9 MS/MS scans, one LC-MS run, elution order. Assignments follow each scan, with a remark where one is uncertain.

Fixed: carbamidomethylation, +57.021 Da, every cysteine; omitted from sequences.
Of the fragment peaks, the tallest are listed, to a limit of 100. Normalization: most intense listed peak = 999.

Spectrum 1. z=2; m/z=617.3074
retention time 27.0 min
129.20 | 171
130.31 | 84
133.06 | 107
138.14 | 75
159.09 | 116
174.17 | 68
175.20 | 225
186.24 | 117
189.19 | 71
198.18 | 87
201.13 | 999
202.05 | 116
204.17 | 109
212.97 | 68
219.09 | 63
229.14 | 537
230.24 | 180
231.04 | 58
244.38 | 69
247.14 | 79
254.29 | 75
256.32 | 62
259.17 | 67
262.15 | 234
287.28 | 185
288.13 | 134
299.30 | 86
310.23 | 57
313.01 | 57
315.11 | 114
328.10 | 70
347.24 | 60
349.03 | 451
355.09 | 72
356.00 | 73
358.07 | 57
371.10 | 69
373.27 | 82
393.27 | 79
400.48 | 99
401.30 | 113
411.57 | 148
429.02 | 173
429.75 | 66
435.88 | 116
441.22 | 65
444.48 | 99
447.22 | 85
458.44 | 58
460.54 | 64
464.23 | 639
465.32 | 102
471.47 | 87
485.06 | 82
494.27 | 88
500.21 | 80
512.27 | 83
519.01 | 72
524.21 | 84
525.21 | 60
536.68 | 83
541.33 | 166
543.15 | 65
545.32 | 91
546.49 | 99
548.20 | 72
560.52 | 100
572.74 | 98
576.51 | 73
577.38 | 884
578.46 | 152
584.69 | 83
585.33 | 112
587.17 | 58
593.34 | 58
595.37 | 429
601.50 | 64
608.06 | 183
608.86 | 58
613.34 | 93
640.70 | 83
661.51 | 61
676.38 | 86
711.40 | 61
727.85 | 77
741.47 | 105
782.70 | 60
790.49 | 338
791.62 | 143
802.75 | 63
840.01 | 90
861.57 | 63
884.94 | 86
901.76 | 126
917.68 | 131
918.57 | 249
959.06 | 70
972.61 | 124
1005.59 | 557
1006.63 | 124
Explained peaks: y1 (175.20), y2 (262.15), y4 (464.23), y5 (577.38), y6 (676.38), y7 (790.49), y8 (861.57), y9 (918.57), y10 (1005.59), b2 (229.14), b4 (373.27), b10 (972.61), y4-NH3 (447.22), b6-NH3 (541.33), a2 (201.13), y4 M+1 (465.32), y5 M+1 (578.46), y7 M+1 (791.62), y10 M+1 (1006.63)
Rank 1: VESGANVIN(+0.98)SSR
Confidence: firm, 99%
Molecular formula: C49H84N16O21
Cleavages seen: 9 of 11
Protein's organism: Methylorubrum extorquens
Precursor neutral mass: 1232.600 Da

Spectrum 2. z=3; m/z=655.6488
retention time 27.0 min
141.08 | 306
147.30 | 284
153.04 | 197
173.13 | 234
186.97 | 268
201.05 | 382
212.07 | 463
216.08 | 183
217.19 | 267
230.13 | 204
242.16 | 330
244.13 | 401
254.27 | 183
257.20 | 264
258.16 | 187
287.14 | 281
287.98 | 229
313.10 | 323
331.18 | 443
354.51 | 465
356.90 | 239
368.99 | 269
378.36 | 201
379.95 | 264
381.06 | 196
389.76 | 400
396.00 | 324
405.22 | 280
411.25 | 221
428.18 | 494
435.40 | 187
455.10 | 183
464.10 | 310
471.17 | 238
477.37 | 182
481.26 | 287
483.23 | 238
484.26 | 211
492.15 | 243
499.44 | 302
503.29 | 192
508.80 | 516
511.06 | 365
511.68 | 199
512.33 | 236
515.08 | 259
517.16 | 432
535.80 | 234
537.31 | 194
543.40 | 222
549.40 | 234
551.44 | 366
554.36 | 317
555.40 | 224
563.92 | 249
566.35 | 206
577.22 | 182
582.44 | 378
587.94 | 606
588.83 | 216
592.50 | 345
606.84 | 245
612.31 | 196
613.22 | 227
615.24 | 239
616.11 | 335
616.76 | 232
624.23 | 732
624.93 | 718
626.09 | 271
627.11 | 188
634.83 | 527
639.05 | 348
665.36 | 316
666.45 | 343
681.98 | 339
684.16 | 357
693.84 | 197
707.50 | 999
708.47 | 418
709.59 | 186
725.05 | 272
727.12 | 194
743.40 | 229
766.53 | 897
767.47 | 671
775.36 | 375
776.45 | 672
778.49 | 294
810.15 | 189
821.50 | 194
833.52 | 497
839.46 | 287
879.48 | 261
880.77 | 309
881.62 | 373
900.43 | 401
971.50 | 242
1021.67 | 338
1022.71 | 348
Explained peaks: y6 (707.50), y7 (778.49), y9 (1021.67), y11^2+ (624.23), y13^2+ (725.05), y14^2+ (775.36), y15^2+ (839.46), b2 (186.97), b5 (517.16), y4 or y9^2+ (511.06), y6 M+1 (708.47)
Rank 1: AN(+0.98)TQTSNPENEAPVHVQK
Confidence: firm, 99%
Molecular formula: C81H129N25O32
Cleavages seen: 8 of 17
Protein's organism: Methylorubrum extorquens
Precursor neutral mass: 1963.925 Da

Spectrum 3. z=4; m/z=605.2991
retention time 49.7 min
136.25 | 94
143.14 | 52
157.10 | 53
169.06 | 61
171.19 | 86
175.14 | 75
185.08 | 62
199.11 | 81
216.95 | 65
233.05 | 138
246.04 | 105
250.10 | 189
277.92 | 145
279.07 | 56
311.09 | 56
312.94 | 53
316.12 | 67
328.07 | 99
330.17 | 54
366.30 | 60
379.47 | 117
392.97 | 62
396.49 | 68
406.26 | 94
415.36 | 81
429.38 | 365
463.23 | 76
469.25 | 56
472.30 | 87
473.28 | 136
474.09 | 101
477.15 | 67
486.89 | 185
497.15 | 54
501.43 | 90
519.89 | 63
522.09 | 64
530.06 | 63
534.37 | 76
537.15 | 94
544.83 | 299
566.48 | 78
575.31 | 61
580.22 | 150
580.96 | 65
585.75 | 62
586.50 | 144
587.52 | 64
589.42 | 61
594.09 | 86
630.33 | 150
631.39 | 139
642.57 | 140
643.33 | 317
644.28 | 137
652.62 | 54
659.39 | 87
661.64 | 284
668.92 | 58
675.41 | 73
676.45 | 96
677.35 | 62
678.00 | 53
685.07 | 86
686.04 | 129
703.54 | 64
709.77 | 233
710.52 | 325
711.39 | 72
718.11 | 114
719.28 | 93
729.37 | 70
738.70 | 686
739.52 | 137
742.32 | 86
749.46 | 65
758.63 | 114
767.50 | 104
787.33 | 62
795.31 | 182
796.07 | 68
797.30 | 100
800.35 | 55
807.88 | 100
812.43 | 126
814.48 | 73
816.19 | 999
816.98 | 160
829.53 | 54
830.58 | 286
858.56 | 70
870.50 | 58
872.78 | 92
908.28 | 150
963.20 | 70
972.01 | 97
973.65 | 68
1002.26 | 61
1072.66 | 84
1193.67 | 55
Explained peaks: y1 (175.14), y5 (589.42), y7 (858.56), y9^2+ (544.83), y10^2+ (580.22), y12^2+ (710.52), y13^2+ (738.70), y14^2+ (795.31), b7 (829.53), b7^2+ (415.36), y1-H2O (157.10), b4-H2O (497.15), b7-NH3 (812.43), b5 or b11^2+ (630.33), imm. Y (136.25)
Rank 1: TRQEDQALGPYADDLRDQ(+0.98)GIR
Confidence: fair, 80%
Next best: anything else (speculative, 20%)
Precursor neutral mass: 2417.167 Da

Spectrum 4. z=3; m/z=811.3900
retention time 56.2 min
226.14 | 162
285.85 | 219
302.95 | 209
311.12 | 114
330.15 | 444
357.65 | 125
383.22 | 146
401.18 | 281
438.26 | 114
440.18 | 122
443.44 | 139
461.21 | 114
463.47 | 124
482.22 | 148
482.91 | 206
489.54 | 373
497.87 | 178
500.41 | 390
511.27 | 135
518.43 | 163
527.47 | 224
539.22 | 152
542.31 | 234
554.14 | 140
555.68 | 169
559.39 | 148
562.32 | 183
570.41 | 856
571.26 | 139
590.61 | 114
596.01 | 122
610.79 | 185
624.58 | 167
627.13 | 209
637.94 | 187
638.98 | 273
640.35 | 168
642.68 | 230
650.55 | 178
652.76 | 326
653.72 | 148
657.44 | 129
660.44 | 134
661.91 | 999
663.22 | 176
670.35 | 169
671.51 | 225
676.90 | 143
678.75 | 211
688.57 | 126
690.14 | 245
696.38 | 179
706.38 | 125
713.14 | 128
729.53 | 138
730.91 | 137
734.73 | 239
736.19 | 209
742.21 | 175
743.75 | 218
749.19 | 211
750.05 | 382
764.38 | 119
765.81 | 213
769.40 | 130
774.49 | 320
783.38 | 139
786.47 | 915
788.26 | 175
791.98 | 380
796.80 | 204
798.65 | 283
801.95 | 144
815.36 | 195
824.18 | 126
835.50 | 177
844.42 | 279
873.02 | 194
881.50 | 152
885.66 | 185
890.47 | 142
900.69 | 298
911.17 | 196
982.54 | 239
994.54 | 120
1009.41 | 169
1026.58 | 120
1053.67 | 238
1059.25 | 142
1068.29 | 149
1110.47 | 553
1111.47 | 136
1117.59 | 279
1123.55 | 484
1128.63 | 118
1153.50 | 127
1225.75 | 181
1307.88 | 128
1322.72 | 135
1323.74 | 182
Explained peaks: y6 (570.41), y7 (671.51), y8 (786.47), y9 (885.66), y11 (1053.67), y11^2+ (527.47), y13 (1225.75), b4 (542.31), b5 (670.35), b14^2+ (774.49), b15^2+ (824.18), b16^2+ (881.50), b11-H2O^2+ or y14-H2O^2+ (652.76), y14^2+ or b11^2+ (661.91), b8 or b19^2+ (1009.41), b9 or y12 (1110.47), y14 or b11 (1322.72), y6 M+1 (571.26)
Rank 1: (+43.01)-MDDHKPIETPDGPAVDTPGIGAR
Confidence: fair, 65%
Next best: MDDHK(+43.01)PIETPDGPAVDTPGIGAR (speculative, 10%); anything else (speculative, 25%)
Precursor neutral mass: 2431.148 Da

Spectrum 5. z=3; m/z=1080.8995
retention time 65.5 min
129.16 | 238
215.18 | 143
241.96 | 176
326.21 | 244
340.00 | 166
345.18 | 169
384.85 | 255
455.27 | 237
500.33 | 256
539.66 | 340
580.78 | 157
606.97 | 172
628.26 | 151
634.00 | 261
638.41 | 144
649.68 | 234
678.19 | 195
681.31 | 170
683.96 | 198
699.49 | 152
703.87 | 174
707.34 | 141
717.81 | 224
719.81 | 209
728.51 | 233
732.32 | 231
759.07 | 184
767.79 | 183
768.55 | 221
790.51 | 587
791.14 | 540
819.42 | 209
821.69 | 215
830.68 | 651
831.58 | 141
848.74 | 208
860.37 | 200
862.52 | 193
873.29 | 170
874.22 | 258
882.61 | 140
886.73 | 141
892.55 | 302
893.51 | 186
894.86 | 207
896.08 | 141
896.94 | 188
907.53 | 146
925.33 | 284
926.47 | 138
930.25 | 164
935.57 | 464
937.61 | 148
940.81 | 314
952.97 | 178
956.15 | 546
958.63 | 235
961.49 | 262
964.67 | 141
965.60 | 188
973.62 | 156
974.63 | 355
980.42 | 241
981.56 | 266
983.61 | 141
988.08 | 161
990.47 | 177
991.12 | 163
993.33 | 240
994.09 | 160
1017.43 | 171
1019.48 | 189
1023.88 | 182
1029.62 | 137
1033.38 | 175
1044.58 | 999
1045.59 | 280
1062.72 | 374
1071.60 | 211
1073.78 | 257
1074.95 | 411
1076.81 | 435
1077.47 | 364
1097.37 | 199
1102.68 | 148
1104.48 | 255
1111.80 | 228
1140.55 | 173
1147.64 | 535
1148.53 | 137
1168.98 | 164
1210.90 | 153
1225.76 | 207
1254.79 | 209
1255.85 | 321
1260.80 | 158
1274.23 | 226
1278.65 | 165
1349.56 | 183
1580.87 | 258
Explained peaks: y9 (1019.48), y11 (1147.64), y12 (1260.80), b7 (768.55), b7^2+ (384.85), b12 (1255.85), b15 (1580.87), b15^2+ (791.14), b19^2+ (991.12), b25^2+ (1254.79), y1-H2O (129.16), y4-NH3 (500.33), b9-H2O (964.67), b9-NH3 (965.60), b16-H2O^2+ or y16^2+ (830.68), b10 or b22^2+ (1111.80), prec-H2O^3+ (1074.95), y11 M+1 (1148.53)
Rank 1: AIKRVEAITQ(+0.98)GSPLDPATMIGAQASSEQLEK
Confidence: tentative, 40%
Next best: AIKR(+0.98)VEAITQGSPLDPATMIGAQASSEQLEK (speculative, 10%); anything else (tentative, 50%)
Precursor neutral mass: 3239.677 Da

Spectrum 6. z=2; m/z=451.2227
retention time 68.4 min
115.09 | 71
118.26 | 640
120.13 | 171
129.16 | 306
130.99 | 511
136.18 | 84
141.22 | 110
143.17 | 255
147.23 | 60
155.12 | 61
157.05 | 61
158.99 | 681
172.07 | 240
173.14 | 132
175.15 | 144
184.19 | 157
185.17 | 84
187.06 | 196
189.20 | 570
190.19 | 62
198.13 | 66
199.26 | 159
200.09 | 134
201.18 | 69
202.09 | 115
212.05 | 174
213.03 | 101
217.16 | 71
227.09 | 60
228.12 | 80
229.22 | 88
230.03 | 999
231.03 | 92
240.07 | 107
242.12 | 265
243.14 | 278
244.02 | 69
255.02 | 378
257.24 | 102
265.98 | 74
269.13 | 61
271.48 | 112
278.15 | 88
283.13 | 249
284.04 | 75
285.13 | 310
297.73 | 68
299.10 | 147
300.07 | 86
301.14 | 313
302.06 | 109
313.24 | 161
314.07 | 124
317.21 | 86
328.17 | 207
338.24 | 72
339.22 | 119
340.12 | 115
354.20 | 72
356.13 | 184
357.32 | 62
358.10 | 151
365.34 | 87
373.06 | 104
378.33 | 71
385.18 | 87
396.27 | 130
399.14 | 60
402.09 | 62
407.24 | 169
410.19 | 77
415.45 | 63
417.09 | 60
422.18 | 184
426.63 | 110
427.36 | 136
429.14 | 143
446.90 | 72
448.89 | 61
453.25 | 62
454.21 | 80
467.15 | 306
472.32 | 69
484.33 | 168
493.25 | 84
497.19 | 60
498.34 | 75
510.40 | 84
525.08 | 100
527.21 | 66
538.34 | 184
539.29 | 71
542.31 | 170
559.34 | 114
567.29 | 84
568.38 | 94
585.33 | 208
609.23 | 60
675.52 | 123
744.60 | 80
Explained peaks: y1 (118.26), y2 (189.20), y3 (317.21), b1 (158.99), b2 (230.03), b3 (301.14), b4 (358.10), b5 (472.32), b6 (585.33), b2-H2O (212.05), b3-H2O (283.13), b5-H2O (454.21), b6-H2O (567.29), a1 (130.99), a2 (202.09)
Rank 1: (+43.01)-DAAGNLQAV
Confidence: fair, 80%
Next best: anything else (speculative, 20%)
Precursor neutral mass: 900.431 Da

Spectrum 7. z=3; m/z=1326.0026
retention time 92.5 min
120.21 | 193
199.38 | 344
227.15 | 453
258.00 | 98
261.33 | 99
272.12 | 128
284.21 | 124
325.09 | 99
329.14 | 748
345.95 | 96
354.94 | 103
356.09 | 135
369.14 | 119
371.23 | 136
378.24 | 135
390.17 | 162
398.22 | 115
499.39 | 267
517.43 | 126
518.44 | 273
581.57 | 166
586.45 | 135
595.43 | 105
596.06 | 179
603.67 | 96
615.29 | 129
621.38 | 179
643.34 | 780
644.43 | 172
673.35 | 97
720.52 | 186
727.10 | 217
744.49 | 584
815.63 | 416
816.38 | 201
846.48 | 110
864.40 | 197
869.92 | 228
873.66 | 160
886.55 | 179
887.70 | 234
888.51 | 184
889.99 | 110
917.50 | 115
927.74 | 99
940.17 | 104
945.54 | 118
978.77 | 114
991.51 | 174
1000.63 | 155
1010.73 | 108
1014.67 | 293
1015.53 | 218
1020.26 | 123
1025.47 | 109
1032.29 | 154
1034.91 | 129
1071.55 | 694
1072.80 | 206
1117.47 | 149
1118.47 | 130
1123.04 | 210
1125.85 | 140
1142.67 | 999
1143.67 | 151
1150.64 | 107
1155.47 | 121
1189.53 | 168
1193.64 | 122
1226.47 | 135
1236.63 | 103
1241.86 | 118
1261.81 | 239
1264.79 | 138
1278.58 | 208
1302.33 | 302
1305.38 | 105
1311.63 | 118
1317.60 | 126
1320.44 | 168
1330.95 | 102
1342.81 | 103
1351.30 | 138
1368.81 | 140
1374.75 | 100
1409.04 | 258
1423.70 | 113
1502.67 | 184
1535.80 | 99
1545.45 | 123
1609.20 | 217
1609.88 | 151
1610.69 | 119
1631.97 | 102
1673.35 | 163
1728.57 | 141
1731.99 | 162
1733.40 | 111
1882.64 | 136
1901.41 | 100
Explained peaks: y2 (272.12), y3 (329.14), y5 (499.39), y6 (586.45), y7 (643.34), y8 (744.49), y9 (815.63), y10 (886.55), y11 (1014.67), y12 (1071.55), y13 (1142.67), y14 (1241.86), y14^2+ (621.38), y15 (1342.81), y18 (1631.97), y28^2+ (1374.75), y31^2+ (1545.45), y34^2+ (1673.35), b2 (227.15), b9 (887.70), b10 (1000.63), b21^2+ (1123.04), b25^2+ (1317.60), b39^2+ (1901.41), a2 (199.38), prec-H2O^3+ (1320.44), imm. F (120.21), y7 M+1 (644.43), y11 M+1 (1015.53), y13 M+1 (1143.67)
Rank 1: ILFEGAQGALLDVDHGTYPFVTSSN(+0.98)TVAGQAATGSGLGPR
Confidence: tentative, 45%
Next best: ILFEGAQGALLDVDHGTYPFVTSSNTVAGQAATGSGLGPR picked at isotope +1 (speculative, 30%); anything else (speculative, 25%)
Precursor neutral mass: 3974.986 Da

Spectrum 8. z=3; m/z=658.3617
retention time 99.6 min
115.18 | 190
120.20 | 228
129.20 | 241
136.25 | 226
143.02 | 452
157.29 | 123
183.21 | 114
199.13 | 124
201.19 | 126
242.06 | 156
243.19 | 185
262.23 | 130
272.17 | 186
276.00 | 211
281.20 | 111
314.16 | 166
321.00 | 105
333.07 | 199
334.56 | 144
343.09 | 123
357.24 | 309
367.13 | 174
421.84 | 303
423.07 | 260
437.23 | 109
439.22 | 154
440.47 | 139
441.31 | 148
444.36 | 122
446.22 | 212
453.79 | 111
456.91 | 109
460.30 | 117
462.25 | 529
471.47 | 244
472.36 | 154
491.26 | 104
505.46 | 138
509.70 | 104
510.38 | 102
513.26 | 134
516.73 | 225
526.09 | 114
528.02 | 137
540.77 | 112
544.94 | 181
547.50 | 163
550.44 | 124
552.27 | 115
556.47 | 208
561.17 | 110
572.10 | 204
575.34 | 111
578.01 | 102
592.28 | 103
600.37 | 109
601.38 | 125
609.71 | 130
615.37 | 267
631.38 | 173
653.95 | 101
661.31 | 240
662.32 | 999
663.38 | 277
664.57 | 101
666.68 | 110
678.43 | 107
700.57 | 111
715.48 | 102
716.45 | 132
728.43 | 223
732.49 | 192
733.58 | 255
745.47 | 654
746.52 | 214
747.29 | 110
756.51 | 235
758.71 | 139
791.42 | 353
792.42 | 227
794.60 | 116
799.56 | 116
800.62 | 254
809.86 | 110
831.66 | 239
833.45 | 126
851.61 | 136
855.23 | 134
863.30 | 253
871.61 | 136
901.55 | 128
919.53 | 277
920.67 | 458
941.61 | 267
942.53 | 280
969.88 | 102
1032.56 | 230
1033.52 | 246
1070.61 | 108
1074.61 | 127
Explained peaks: y2 (262.23), y4 (462.25), y5 (575.34), y6 (662.32), y7 (791.42), y9 (919.53), y9^2+ (460.30), y10 (1032.56), y10^2+ (516.73), y15^2+ (809.86), b1 (143.02), b6 (745.47), b7^2+ (421.84), b8 (941.61), b8^2+ (471.47), b9^2+ (528.02), b10^2+ (556.47), b14^2+ (756.51), b6-NH3 (728.43), imm. F (120.20), y6 M+1 (663.38), b6 M+1 (746.52), y7 M+1 (792.42)
Rank 1: (+43.01)-VVLKDFPVLGAESLEASR
Confidence: fair, 80%
Next best: anything else (speculative, 20%)
Precursor neutral mass: 1972.063 Da

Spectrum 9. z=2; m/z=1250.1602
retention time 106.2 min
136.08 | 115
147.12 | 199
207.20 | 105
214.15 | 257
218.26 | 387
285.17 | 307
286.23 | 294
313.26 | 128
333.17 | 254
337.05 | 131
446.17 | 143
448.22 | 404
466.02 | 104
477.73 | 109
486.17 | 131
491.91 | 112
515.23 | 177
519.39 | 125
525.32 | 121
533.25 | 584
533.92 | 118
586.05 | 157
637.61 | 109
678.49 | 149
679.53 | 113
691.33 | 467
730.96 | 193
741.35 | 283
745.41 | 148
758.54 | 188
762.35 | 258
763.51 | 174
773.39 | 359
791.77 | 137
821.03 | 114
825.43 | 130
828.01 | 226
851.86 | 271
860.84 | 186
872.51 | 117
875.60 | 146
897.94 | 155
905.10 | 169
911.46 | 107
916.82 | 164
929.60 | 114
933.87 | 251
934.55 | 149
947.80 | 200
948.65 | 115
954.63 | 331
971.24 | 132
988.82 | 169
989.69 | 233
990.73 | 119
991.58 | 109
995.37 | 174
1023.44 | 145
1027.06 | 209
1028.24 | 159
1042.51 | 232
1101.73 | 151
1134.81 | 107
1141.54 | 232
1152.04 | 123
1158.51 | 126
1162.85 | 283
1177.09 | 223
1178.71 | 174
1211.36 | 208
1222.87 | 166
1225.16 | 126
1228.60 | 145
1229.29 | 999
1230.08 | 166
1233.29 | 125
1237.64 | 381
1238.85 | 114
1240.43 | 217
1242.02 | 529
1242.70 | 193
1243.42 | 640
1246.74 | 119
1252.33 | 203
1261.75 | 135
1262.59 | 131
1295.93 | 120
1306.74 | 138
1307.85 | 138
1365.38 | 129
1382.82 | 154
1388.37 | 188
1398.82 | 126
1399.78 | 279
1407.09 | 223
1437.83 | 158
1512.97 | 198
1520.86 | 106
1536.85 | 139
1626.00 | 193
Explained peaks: y1 (147.12), y2 (218.26), y3 (333.17), y4 (446.17), y5 (533.25), y7 (745.41), y12 (1261.75), y13 (1398.82), y17^2+ (905.10), b2 (214.15), b3 (285.17), b4 (448.22), b5 (519.39), b7 (691.33), b8 (762.35), b11 (1101.73), b14 (1437.83), prec-NH3^2+ (1242.02), imm. Y (136.08), y12 M+1 (1262.59)
Rank 1: (+43.01)-GLAYADGAILLHQADTTLVSLDAK
Confidence: good, 90%
Molecular formula: C110H179N29O37
Cleavages seen: 15 of 23
Precursor neutral mass: 2498.306 Da

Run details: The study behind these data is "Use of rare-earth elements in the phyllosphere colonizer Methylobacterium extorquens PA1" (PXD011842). Origin (species): Methylorubrum extorquens PA1. Conditions of this sample: strain: PA1; material: bacterial cells. The sample was digested using trypsin. Which instrument and fragmentation? Orbitrap Fusion and HCD. Fragments were measured at unit resolution, so match them within 0.5 m/z.